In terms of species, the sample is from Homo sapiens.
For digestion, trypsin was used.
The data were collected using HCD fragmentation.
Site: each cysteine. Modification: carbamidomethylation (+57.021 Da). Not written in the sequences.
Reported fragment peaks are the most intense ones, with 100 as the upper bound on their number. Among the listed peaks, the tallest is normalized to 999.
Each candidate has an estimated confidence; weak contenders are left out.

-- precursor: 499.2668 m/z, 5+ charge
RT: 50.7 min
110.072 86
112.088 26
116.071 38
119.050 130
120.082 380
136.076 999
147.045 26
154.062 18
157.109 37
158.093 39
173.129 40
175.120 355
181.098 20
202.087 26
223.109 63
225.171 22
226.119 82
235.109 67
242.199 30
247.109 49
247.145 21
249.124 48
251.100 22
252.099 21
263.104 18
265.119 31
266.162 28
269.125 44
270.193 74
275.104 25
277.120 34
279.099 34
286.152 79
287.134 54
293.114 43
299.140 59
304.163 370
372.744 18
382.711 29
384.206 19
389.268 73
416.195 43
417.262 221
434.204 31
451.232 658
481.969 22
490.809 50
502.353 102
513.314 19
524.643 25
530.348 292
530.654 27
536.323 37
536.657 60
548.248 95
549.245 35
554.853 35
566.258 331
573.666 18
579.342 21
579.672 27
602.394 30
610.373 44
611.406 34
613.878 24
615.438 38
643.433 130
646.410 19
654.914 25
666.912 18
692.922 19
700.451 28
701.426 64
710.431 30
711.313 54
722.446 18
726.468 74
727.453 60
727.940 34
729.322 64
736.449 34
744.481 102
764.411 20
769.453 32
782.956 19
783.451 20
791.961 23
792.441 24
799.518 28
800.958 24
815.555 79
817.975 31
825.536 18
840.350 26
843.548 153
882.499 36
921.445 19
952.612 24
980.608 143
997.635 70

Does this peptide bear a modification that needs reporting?
The answer is no.

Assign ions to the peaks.
175.120 = y1; 304.163 = y2; 451.232 = y3; 226.119 = y3(2+); 566.258 = y4; 729.322 = y5; 270.193 = b2; 417.262 = b3; 530.348 = b4; 643.433 = b5; 744.481 = b6; 372.744 = b6(2+); 843.548 = b7; 980.608 = b8; 490.809 = b8(2+); 554.853 = b9(2+); 654.914 = b11(2+); 736.449 = b12(2+); 817.975 = b13(2+); 882.499 = b14(2+); 157.109 = y1-H2O; 158.093 = y1-NH3; 286.152 = y2-H2O; 287.134 = y2-NH3; 434.204 = y3-NH3; 548.248 = y4-H2O; 711.313 = y5-H2O; 840.350 = y6-H2O; 726.468 = b6-H2O; 727.453 = b6-NH3; 825.536 = b7-H2O; 602.394 = b10-H2O(2+); 242.199 = a2; 389.268 = a3; 502.353 = a4; 615.438 = a5; 815.555 = a7; 952.612 = a8; 235.109 = internal-DF-CO; 249.124 = internal-FE-CO; 263.104 = internal-DF; 265.119 = internal-YE-CO; 266.162 = internal-HK; 275.104 = internal-YE-H2O; 277.120 = internal-FE; 279.099 = internal-YD; 293.114 = internal-YE; 110.072 = immonium H; 112.088 = immonium R-NH3; 120.082 = immonium F; 136.076 = immonium Y

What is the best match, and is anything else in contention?
RLFLLTVHKLSYYEYDFER - almost certain

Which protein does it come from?
Tyrosine-protein kinase BTK (BTK, Q06187), residues 28 to 46.